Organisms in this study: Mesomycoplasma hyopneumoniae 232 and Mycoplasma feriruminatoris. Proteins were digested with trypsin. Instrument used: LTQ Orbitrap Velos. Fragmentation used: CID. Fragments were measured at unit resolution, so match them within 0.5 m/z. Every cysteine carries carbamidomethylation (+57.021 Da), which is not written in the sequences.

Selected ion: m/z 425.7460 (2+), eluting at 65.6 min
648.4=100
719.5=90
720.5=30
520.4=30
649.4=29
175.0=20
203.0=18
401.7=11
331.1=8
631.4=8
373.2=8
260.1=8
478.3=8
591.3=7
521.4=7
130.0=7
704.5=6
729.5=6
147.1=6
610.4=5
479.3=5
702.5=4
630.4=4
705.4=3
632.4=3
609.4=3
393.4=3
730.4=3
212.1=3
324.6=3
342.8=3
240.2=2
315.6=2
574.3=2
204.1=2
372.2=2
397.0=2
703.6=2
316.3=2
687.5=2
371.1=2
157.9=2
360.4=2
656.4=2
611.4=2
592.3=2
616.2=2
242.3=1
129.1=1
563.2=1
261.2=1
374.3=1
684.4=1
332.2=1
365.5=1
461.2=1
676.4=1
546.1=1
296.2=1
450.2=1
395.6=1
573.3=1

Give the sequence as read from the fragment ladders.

With a charge of 2+, the precursor at m/z 425.7460 amounts to 849.477 Da as a neutral molecule.

Here is the y series, read from the C-terminus and starting from water plus a proton (19.018):
y1 147.1: +128.1 = K/Q
y2 260.1: +113.0 = L/I
y3 373.2: +113.1 = L/I
y4 520.4: +147.2 = F
y5 648.4: +128.0 = K/Q
y6 719.5: +71.1 = A
Last y ion to MH+: 131.0 = M

We read the b series from the N-terminus, starting from a proton (1.007):
b2 203.0: +202.0 = a gap (could be A + M, or D + S, or T + T, in either order)
b3 331.1: +128.1 = K/Q
b4 478.3: +147.2 = F
b5 591.3: +113.0 = L/I
b6 704.5: +113.2 = L/I
From: last b ion; to: whole peptide (MH+ - H2O); difference: 128.0 = K/Q

MAQFLLK, calculated mass 849.478 Da, is the peptide that was matched. Note that the steps do not separate L from I or K from Q.

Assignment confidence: 0.99
Fragment assignments: 130.0 is y1-NH3, 147.1 is y1, 175.0 is a2, 203.0 is b2, 260.1 is y2, 331.1 is b3, 373.2 is y3, 374.3 is y3+i, 478.3 is b4, 520.4 is y4, 521.4 is y4+i, 574.3 is b5-NH3, 591.3 is b5, 592.3 is b5+i, 630.4 is y5-H2O, 631.4 is y5-NH3, 632.4 is y5-NH3+i, 648.4 is y5, 649.4 is y5+i, 702.5 is y6-NH3, 703.6 is y6-NH3+i, 704.5 is b6, 705.4 is b6+i, 719.5 is y6, 720.5 is y6+i